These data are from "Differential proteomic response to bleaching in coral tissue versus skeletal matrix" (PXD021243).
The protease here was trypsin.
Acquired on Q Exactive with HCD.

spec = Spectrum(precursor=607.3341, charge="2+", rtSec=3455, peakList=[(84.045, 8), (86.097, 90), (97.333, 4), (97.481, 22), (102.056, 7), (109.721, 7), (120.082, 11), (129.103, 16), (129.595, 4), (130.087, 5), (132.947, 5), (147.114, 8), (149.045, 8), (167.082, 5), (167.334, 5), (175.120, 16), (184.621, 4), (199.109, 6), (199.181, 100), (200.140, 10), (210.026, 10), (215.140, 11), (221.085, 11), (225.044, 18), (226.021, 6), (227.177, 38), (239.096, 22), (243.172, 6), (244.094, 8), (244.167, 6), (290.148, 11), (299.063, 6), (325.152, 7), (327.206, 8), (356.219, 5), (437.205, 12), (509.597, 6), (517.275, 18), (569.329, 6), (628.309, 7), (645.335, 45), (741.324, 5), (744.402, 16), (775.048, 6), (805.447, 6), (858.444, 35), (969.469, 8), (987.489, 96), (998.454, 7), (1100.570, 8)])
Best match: LIENVQNLDR
Chance of being right: 99%
Mods: none; Chemical formula: C51H88N16O18; Calculated monoisotopic mass: 1212.6463 Da; Precursor error: +6.1 ppm; Cleavages seen: 8 of 9; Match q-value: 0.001; Precursor neutral mass: 1212.654 Da; Termini: one end was not made by the enzyme; Residues whose order the peaks leave open: N7-L8
Annotation:
84.045: imm. E-18
86.097: imm. L/I
102.056: imm. E
175.120: y(1)
199.181: a(2)
227.177: b(2)
244.094: int EN
290.148: y(2)
356.219: b(3)
517.275: y(4)
569.329: b(5)
628.309: y(5)-17
645.335: y(5)
744.402: y(6)
858.444: y(7)
969.469: y(8)-18
987.489: y(8)
1100.570: y(9)